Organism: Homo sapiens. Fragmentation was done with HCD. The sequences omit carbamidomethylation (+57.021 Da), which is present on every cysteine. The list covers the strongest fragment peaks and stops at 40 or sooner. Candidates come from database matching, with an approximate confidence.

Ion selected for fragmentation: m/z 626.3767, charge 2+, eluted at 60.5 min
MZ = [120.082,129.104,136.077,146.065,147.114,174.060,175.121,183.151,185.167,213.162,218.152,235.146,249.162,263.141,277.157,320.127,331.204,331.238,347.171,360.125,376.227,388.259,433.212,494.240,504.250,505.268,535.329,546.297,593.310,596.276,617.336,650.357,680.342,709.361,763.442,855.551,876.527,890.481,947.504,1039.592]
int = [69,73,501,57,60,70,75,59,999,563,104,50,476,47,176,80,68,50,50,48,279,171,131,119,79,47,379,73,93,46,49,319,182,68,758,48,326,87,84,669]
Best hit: LVYIIDFGLAK, firm
Calculated monoisotopic mass: 1250.7275 Da
Precursor error: +9.1 ppm
Share of listed intensity explained: 82%
Bonds covered: 9 of 10
Peak assignments: immonium F at 120.082, y1-H2O+ at 129.104, immonium Y at 136.077, y1+ at 147.114, a2+ at 185.167, b2+ at 213.162, y2+ at 218.152, internal-VY-CO at 235.146, internal-YI-CO at 249.162, internal-VY at 263.141, internal-YI at 277.157, internal-DFG at 320.127, y3+ at 331.238, b3+ at 376.227, y4+ at 388.259, internal-IDFG at 433.212, internal-YIID at 505.268, y5+ at 535.329, y6+ at 650.357, y7+ at 763.442, y8+ at 876.527, y9+ at 1039.592